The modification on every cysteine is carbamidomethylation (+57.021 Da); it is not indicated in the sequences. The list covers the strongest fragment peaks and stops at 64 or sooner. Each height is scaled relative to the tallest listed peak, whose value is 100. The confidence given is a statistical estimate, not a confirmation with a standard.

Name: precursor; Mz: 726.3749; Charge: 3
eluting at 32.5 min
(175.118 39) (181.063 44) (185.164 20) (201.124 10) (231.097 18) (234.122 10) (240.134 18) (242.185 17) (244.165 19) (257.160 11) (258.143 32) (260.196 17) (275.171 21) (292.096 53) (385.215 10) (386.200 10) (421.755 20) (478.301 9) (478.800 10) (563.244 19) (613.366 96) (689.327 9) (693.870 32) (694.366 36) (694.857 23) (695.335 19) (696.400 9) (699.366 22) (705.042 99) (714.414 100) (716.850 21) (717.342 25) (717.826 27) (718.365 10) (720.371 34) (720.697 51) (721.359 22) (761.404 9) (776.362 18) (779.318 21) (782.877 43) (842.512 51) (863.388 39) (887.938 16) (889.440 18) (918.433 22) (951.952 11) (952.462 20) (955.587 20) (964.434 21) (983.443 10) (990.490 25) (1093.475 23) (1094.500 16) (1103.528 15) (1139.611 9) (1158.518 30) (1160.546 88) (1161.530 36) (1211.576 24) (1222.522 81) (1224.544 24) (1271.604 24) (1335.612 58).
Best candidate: IRTEM[Oxidation]SETEEIKTPLQQK
Match confidence: 0.99
Mods: oxidation on M5; Chemical formula: C91H157N25O34S; Bond coverage: 9 of 17; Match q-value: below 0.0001; From protein: Calcium-transporting ATPase (100113791, A0A7M7T782); Location: 235-252
What each peak is: 231.097: internal-TE; 242.185: internal-IK; 257.160: y2-H2O; 258.143: y2-NH3; 275.171: y2; 385.215: y3-H2O; 386.200: y3-NH3; 421.755: y7++; 478.301: y8++; 478.800: y8++ isotope; 613.366: y5; 696.400: y6-H2O; 705.042: precursor-CH4SO+++; 714.414: y6; 720.371: precursor-H2O+++; 720.697: precursor-NH3+++; 782.877: b13++; 842.512: y7; 863.388: b7; 887.938: b15++; 955.587: y8; 964.434: b8; 1093.475: b9; 1158.518: b10-CH4SO; 1222.522: b10; 1271.604: b11-CH4SO; 1335.612: b11

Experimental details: Sample origin: Nasonia vitripennis. Enzyme: trypsin. Mass spectrometer used: Q Exactive HF.